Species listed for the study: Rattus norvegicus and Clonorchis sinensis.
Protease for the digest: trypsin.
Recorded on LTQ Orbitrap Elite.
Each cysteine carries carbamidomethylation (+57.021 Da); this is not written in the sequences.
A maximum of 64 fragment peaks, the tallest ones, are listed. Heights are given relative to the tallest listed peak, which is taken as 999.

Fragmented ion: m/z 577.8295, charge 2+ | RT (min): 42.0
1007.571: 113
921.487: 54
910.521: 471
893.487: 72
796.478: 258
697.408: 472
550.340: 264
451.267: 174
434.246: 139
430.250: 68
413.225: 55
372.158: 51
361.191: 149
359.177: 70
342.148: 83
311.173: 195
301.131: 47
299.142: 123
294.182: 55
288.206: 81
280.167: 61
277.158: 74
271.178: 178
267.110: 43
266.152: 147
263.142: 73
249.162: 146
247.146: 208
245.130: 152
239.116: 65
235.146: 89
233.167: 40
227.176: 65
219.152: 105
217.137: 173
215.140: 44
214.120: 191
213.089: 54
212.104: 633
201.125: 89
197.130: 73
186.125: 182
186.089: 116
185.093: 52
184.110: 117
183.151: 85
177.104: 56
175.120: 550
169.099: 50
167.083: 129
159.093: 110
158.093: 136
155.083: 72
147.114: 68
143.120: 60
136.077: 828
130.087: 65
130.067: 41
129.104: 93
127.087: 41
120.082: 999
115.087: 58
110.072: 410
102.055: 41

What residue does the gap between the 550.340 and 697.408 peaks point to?
Delta = 147.068; match: phenylalanine (F) (residue mass 147.068).

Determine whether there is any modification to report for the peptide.
The answer is no.

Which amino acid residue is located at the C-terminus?
R (arginine).

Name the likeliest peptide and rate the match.
FPNVFVYLR - 99%

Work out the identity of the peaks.
175.12,y1
288.21,y2
451.27,y3
550.34,y4
697.41,y5
796.48,y6
910.52,y7
1007.57,y8
245.13,b2
359.18,b3
158.09,y1-17
271.18,y2-17
434.25,y3-17
893.49,y7-17
342.15,b3-17
217.14,a2
184.11,internal-PN-28
186.13,internal-NV-28
212.10,internal-PN
214.12,internal-NV
219.15,internal-VF-28
235.15,internal-VY-28
247.15,internal-VF
249.16,internal-YL-28
263.14,internal-VY
277.16,internal-YL
311.17,internal-PNV
361.19,internal-NVF
120.08,F immonium
136.08,Y immonium

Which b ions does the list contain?
b2 and b3.

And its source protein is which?
Ectonucleotide pyrophosphatase/phosphodiesterase member 5 (CSKR_108515, A0A3R7G6G1, Clonorchis sinensis), residues 86 to 94.